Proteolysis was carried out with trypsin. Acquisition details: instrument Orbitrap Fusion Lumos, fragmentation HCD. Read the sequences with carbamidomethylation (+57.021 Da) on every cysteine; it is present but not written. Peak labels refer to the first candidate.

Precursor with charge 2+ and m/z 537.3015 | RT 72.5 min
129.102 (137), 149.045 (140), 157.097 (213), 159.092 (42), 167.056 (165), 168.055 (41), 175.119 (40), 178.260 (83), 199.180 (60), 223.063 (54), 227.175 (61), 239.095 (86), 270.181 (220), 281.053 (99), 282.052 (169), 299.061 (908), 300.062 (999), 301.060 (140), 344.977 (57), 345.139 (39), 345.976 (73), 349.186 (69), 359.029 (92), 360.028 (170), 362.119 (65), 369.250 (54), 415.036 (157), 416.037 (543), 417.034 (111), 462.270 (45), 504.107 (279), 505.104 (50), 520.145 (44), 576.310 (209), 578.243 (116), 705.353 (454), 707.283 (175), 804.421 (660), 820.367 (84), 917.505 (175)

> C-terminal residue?
R, arginine.

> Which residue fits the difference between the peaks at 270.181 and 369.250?
A gap of 99.069 fits valine (V), residue mass 99.068.

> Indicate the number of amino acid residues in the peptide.
Residues: 9.

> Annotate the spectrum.
mz,ion
129.102,a1
157.097,b1
175.119,y1
270.181,b2
349.186,y3
369.250,b3
462.270,y4
576.310,y5
705.353,y6
804.421,y7
917.505,y8

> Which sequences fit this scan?
[Carbamyl]-LIVENLSSR
ID confidence: 0.85